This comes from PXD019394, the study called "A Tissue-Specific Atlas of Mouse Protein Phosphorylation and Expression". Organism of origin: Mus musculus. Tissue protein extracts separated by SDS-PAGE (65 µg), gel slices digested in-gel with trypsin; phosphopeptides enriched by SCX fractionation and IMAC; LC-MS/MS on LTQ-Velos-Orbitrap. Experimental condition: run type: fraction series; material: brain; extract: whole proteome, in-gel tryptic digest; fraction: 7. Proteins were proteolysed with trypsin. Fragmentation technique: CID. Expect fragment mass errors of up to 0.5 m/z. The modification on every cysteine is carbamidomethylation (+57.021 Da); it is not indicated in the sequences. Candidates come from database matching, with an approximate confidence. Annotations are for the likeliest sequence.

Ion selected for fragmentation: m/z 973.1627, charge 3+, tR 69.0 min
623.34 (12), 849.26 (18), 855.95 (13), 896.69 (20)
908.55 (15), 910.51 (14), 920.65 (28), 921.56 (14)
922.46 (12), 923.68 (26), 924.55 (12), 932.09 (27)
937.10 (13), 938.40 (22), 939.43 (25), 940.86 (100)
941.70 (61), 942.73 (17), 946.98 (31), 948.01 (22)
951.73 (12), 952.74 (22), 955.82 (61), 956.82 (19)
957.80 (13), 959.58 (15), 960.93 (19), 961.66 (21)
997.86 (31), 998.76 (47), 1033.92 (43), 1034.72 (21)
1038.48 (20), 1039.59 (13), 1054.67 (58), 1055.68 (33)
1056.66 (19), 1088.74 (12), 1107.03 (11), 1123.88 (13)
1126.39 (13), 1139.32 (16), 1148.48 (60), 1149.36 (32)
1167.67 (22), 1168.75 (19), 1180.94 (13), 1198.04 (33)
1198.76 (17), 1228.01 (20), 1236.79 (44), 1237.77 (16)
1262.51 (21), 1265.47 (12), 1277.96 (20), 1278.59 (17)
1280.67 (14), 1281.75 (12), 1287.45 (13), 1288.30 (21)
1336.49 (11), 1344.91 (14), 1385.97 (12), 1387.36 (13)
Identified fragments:
910.51: y8
997.86: y9
1054.67: y10
1167.67: y11
940.86: y17++
1033.92: y19++
1148.48: y21++
1198.04: y22++
1262.51: y23++
623.34: b5
1038.48: b9
1123.88: b20++
1236.79: b22++
1287.45: b23++
923.68: b8 or b16-H2O++
1039.59: b9 isotope
1055.68: y10 isotope
1168.75: y11 isotope
Assignment: CAYEVTQAN(+0.98)GKWEVLIGSTHILTPTK
Certainty: probable, 85%
Alternative assignments: n/a
Modifications: deamidation on N9
Chemical formula: C130H205N33O41S
Monoisotopic mass: 2916.4691 Da
Error: -1.0 ppm
Cleavages seen: 12 of 25